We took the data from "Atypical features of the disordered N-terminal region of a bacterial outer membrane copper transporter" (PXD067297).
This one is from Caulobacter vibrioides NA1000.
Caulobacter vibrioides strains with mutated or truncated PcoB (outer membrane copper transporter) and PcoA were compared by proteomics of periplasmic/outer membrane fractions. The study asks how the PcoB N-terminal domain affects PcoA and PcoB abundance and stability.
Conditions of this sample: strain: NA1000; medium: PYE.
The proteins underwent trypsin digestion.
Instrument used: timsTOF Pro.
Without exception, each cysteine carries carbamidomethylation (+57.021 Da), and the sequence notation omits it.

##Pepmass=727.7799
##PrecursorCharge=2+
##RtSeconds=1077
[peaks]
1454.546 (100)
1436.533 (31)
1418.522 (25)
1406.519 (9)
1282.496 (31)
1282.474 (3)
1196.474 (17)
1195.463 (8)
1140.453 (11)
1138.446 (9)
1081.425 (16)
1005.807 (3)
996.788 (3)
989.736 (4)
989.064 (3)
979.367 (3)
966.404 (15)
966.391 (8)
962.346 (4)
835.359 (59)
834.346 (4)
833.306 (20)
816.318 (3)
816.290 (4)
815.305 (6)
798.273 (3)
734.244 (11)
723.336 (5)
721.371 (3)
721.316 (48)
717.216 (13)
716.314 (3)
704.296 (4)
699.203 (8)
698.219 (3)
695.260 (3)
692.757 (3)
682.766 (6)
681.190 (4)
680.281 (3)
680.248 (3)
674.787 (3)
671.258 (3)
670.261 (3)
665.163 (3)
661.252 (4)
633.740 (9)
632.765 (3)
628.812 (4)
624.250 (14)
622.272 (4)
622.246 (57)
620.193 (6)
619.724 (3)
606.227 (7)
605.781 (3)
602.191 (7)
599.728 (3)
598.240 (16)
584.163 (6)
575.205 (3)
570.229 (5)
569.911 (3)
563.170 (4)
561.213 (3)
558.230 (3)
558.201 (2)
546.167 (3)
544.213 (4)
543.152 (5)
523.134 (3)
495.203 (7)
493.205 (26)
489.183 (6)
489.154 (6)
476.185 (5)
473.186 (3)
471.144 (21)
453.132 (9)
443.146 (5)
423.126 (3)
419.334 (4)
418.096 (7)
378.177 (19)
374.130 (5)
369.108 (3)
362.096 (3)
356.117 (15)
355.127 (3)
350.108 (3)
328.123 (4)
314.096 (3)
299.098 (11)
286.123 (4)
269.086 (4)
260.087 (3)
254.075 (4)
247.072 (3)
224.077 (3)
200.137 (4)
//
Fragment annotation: 378.18 y3+ | 493.21 y4+ | 622.25 y5+ | 721.32 y6+ | 835.36 y7+ | 966.40 y8+ | 1081.43 y9+ | 1138.45 y10+ | 1195.46 y11+ | 598.24 y11++ | 1282.50 y12+ | 670.26 y13++ | 260.09 b3+ | 374.13 b5+ | 489.15 b6+ | 620.19 b7+ | 734.24 b8+ | 833.31 b9+ | 962.35 b10+ | 200.14 y2-H2O+ | 476.19 y4-NH3+ | 704.30 y6-NH3+ | 561.21 y10-NH3++ | 661.25 y13-H2O++ | 299.10 b4-H2O+ | 356.12 b5-H2O+ | 471.14 b6-H2O+ | 602.19 b7-H2O+ | 717.22 b8-NH3+ | 815.31 b9-H2O+ | 816.29 b9-NH3+ | 1454.55 precursor+ | 247.07 internal DM
Possible identities: {"DGSGGDMNVEDCAK": "near certain"}
PTMs: only the fixed ones; Calculated mass: 1453.5450 Da; Precursor error: +0.2 ppm; Bonds covered: 11 of 13; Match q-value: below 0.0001; Species: Caulobacter vibrioides; Residues the ladder does not order: C12-K14